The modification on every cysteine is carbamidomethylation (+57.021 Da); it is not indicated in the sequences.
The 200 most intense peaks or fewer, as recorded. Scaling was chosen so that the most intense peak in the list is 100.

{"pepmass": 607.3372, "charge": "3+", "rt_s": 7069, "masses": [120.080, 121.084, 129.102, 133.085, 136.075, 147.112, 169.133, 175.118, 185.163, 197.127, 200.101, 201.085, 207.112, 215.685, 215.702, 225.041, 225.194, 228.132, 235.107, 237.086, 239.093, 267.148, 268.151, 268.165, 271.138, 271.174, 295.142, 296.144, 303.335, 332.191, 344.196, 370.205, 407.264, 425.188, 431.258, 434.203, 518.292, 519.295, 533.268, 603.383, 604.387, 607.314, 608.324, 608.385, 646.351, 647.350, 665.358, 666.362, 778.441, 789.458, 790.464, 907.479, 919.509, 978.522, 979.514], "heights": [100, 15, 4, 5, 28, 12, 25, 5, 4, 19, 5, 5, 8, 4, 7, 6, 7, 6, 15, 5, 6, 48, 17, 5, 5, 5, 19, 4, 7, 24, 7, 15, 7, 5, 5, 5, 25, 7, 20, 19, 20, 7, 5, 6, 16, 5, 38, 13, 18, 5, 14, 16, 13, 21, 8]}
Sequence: YAAGAVLPVAELFSVGQK - 99%
Molecular formula: C85H134N20O24; Monoisotopic mass: 1818.9880 Da; Precursor mass error: +1.0 ppm; Explained intensity: 63%; Cleavages seen: 12 of 17; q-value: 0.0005; Observed mass: 1818.990 Da; Residues whose order the peaks leave open: Y1-A2, A3-A5, P8-V9, G16-Q17
Peak annotations: immonium F = 120.080 | immonium F+i = 121.084 | y1-H2O = 129.102 | immonium Y = 136.075 | y1 = 147.112 | int(PV-CO) = 169.133 | int(PV) = 197.127 | int(AAG) = 200.101 | int(AE) = 201.085 | a2 = 207.112 | int(GAV) = 228.132 | b2 = 235.107 | int(PVA) = 268.165 | int(AAGA) = 271.138 | y3 = 332.191 | y4 = 431.258 | b5 = 434.203 | y5 = 518.292 | y5+i = 519.295 | b6 = 533.268 | b7 = 646.351 | b7+i = 647.350 | y6 = 665.358 | y6+i = 666.362 | y7 = 778.441 | y8 = 907.479 | y9 = 978.522

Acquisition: The protein sample was treated with trypsin for digestion. MS instrument: Q Exactive HF.